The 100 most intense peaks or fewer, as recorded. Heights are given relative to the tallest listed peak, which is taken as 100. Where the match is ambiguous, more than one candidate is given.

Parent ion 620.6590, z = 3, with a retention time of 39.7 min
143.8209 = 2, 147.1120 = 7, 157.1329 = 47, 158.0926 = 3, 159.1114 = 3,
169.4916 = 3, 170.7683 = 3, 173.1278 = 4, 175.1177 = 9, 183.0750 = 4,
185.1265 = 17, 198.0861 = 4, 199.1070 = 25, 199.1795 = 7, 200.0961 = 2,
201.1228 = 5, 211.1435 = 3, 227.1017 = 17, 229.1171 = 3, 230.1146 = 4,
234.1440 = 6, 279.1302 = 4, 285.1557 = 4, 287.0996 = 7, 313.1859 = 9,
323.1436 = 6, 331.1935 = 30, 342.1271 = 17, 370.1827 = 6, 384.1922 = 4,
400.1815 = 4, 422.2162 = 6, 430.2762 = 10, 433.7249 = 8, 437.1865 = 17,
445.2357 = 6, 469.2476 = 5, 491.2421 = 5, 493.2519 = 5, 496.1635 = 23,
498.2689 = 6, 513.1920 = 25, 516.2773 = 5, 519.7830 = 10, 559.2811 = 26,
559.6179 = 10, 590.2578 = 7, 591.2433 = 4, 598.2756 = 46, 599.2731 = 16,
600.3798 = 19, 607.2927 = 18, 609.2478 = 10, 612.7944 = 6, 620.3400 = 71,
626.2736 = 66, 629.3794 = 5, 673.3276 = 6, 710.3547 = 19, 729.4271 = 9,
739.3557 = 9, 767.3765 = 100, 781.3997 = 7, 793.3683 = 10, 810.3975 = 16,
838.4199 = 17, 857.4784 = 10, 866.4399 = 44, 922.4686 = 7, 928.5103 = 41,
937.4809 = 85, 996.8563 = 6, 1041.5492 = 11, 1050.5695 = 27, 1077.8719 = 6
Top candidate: ALPEDGNLLAVGGHANPSK - 99%
PTMs: none
Precursor mass error: +0.8 ppm
Explained intensity: 60%
Bonds covered: 11 of 18
Order taken from the database: A1-L2, P3-L8, G13-H14
Identified fragments:
y1 147.1120
a2 157.1329
b2 185.1265
PE-CO internal 199.1070
LP internal 211.1435
PE internal 227.1017
y2 234.1440
GNL internal 285.1557
DGN internal 287.0996
y3-H2O 313.1859
HAN internal 323.1436
y3 331.1935
PED internal 342.1271
y8²⁺ 384.1922
DGNL internal 400.1815
y9²⁺ 433.7249
y4 445.2357
y10²⁺ 469.2476
y5-H2O 498.2689
PEDGN internal 513.1920
y5 516.2773
y17³⁺ 559.2811
y17³⁺ M+1 559.6179
PEDGNL internal 626.2736
y7 710.3547
y8 767.3765
b8-NH3 793.3683
b8 810.3975
y17²⁺ 838.4199
y9 866.4399
y10 937.4809
y11 1050.5695

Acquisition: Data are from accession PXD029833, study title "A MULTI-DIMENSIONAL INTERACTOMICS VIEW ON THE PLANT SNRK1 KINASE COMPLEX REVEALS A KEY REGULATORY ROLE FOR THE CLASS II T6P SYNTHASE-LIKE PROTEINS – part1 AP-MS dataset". Material from Arabidopsis thaliana was analysed. Protease used: trypsin.